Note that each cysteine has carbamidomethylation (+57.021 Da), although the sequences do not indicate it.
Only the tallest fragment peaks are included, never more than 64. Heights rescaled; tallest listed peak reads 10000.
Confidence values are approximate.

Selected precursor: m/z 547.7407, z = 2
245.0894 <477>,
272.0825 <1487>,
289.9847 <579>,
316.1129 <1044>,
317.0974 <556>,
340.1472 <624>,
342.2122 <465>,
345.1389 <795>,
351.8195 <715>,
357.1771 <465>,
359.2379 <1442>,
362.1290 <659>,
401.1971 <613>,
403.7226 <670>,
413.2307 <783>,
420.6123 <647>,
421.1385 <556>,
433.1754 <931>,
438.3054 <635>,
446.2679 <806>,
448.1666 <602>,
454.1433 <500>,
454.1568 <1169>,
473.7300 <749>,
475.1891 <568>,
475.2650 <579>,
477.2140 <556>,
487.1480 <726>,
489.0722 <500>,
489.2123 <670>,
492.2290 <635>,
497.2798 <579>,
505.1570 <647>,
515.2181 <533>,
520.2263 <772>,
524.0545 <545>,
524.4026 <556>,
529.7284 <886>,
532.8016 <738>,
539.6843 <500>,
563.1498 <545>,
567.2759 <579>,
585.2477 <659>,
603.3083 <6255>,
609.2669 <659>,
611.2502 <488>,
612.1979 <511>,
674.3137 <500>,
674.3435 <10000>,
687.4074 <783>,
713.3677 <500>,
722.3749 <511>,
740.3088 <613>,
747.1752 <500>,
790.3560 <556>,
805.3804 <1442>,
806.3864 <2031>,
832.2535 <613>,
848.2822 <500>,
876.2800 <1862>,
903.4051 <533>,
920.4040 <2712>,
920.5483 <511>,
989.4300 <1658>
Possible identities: {"SSDMAEDLAR": "99%"}
PTMs: none | Chemical formula: C42H71N13O19S | Calculated mass: 1093.4710 Da | Mass error: -3.8 ppm | Explained intensity: 43% | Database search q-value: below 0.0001 | From protein: Deoxyguanosinetriphosphate triphosphohydrolase-like protein (CCNA_02087, B8GX62) | Residues: 299-308 | Neutral mass: 1093.467 Da | Residues whose order the peaks leave open: E6-D7, L8-R10
Assignments: 674.3435 [y6], 603.3083 [y5], 920.4040 [y8], 989.4300 [y9-H2O], 272.0825 [b3-H2O], 359.2379 [y3], 805.3804 [y7], 316.1129 [internal AED], 421.1385 [b4], 342.2122 [y3-NH3]

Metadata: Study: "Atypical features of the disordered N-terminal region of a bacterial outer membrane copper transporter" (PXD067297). Sample: Caulobacter vibrioides NA1000. Experimental condition: strain: NA1000; medium: PYE. The enzyme used for digestion was trypsin. Instrument of acquisition: timsTOF Pro.